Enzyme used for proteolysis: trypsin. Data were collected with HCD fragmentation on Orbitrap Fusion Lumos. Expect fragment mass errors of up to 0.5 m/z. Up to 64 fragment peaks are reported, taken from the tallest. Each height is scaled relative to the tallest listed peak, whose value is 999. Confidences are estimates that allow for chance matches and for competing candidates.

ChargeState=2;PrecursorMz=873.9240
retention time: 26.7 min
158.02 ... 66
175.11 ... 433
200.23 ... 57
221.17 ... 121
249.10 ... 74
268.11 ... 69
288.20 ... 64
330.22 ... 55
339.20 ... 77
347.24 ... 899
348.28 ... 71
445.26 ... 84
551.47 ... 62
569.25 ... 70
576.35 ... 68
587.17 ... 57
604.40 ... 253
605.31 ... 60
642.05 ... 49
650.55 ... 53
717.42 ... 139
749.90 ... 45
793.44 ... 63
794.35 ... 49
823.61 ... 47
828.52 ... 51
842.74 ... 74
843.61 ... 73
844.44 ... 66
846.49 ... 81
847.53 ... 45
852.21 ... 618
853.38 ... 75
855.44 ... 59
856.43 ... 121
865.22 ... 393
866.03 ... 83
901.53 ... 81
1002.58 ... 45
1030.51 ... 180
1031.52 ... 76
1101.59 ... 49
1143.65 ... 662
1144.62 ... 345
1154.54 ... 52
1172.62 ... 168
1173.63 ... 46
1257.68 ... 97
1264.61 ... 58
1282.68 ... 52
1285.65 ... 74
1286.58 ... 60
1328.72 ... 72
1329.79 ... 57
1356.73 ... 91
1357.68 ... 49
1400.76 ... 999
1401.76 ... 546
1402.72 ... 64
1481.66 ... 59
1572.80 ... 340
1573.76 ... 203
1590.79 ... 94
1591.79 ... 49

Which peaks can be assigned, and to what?
175.11 → y_1
347.24 → y_3
717.42 → y_7
846.49 → y_8
1143.65 → y_11
650.55 → y_12++
749.90 → y_14++
823.61 → y_15++
249.10 → b_2
604.40 → b_5
901.53 → b_8
1030.51 → b_9
1101.59 → b_10
1172.62 → b_11
1285.65 → b_12
1400.76 → b_13
1572.80 → b_15
330.22 → y_3-NH3
445.26 → y_4-NH3
828.52 → y_8-H2O
1282.68 → y_12-NH3
1481.66 → y_14-NH3
1154.54 → b_11-H2O
221.17 → a_2
576.35 → a_5
1002.58 → a_9
1257.68 → a_12
865.22 → p-H2O++
605.31 → b_5 M+1
847.53 → y_8 M+1
1031.52 → b_9 M+1
1144.62 → y_11 M+1
1173.63 → b_11 M+1
1286.58 → b_12 M+1
1401.76 → b_13 M+1
1573.76 → b_15 M+1

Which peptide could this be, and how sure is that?
TFAQRPAEEAAIDGDR
Estimated confidence: 99%